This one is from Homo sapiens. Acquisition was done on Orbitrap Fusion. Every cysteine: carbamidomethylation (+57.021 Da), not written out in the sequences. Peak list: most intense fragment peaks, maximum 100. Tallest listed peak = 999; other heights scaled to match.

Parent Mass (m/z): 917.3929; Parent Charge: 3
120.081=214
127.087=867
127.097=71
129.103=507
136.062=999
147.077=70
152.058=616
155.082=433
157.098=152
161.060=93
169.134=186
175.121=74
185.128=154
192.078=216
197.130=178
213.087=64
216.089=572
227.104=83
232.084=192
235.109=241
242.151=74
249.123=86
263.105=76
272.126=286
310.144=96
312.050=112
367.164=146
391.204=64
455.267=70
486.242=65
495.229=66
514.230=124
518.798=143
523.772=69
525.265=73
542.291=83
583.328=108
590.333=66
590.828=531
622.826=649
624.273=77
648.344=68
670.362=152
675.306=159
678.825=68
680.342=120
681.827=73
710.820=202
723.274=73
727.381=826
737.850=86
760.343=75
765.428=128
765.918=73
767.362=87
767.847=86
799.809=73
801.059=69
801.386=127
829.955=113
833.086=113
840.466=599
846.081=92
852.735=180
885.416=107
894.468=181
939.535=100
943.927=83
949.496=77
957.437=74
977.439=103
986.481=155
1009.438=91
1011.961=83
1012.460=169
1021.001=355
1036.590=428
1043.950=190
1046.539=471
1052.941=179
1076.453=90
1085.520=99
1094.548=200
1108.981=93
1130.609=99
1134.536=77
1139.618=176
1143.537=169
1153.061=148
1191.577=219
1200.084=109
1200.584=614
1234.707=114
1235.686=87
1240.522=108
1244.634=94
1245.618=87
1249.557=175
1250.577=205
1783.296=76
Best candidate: GPPDFS[Phospho]S[Phospho]DEER[Label:13C(6)15N(4)]EPTPVLGSGAAAAGR[Label:13C(6)15N(4)] [99%]
Modified residues: phosphorylation on S6, phosphorylation on S7, a heavy SILAC label on R11 and a heavy SILAC label on R26; Chemical formula: C96[13C]12H170N24[15N]8O47P2; Calculated monoisotopic mass: 2749.1537 Da; Explained intensity: 32%; Cleavages seen: 17 of 25; Source protein: Lamina-associated polypeptide 2, isoform alpha (TMPO, P42166); Location: 61-86; Protein's organism: Homo sapiens; Observed mass: 2749.157 Da
Assignments:
120.08: immonium F
127.09: a2
155.08: b2
157.10: y3^2+
185.13: y1
242.15: y2
310.14: internal PPD
367.16: b4
455.27: y5
486.24: a5
514.23: b5
518.80: y12^2+
583.33: y7
670.36: y8
727.38: y9
765.43: y16^2+
765.92: y16^2+ isotope
829.96: y17^2+
840.47: y10
894.47: y18^2+
939.54: y11
986.48: y20-H3PO4^2+
1036.59: y12
1143.54: y22-H3PO4^2+
1234.71: y14
1249.56: y24-H3PO4^2+